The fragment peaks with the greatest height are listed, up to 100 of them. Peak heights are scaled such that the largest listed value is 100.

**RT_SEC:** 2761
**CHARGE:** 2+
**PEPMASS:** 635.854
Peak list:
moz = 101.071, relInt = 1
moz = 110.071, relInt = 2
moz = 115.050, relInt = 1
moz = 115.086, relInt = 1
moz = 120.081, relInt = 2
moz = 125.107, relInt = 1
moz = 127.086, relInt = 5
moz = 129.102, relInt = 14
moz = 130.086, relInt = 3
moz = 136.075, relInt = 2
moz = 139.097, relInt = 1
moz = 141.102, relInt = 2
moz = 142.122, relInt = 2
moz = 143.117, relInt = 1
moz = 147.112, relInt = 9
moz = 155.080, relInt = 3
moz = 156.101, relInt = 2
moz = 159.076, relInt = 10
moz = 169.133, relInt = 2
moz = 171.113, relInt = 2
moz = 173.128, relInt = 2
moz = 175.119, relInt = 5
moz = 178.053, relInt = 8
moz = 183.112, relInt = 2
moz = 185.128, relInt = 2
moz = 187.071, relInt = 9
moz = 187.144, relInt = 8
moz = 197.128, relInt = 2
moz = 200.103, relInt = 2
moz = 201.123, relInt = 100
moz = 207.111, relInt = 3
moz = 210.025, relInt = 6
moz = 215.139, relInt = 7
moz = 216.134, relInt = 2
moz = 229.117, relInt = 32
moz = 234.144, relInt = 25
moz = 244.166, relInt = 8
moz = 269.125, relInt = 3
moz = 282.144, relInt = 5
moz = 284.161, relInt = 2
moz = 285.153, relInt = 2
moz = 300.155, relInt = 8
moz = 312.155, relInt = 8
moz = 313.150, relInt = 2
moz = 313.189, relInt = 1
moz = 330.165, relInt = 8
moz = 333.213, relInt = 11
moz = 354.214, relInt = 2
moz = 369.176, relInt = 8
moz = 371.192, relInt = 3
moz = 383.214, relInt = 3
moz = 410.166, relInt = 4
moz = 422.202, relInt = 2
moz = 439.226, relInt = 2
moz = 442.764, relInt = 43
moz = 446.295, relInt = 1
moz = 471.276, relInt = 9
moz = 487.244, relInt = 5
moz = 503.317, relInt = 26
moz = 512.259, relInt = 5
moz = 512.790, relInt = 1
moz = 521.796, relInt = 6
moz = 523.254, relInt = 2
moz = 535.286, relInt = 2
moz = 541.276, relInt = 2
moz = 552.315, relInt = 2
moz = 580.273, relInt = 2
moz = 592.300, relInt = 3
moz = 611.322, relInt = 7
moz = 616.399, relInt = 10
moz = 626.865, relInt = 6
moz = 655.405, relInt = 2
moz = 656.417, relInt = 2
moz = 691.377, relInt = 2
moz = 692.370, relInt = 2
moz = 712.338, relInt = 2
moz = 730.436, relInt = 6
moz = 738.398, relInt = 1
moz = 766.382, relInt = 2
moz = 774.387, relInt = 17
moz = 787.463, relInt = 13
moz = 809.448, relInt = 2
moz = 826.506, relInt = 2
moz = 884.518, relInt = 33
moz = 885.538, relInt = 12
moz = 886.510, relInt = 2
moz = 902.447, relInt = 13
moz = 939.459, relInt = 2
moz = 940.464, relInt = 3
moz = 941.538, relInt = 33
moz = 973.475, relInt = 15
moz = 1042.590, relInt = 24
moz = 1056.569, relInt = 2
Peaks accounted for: y1 +K 147.112; y2 +S 234.144; y3 +V 333.213; y4 +L 446.295; y5 +G 503.317; y6 +I 616.399; y7 +N 730.436; y8 +G 787.463; y9 +P 884.518; y9^2 442.764; y10 +G 941.538; y10^2 471.276; y11 +T 1042.590; y11^2 521.796; b2 +DI 229.117; b3 +T 330.165; y1-H2O 129.102; y1-NH3 130.086; y2-H2O 216.134; y11-H2O^2 512.790; b3-H2O 312.155; b4-H2O 369.176; b6-H2O 523.254; a2 201.123; GP-CO internal 127.086; IG-CO internal 143.117; GP internal 155.080; TG internal 159.076; IG internal 171.113; IT-CO internal 187.144; IT-H2O internal 197.128; IT internal 215.139; PGN internal 269.125; GNI internal 285.153; TGPG internal 313.150; PGNIG internal 439.226; PGNIGL internal 552.315
Shortlist:
1) DITGPGNIGLVSK: 0.99
Modifications: none; Formula: C55H95N15O19; Intensity explained: 70%; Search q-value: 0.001; Protein: Succinate--CoA ligase [ADP-forming] subunit alpha (sucD, A0A9R0U686); Protein positions: 147-159; Specificity: one end was not made by the enzyme

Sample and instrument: Sample source (organism): Amycolatopsis mediterranei S699. Cleaved with trypsin. Instrument used: Q Exactive.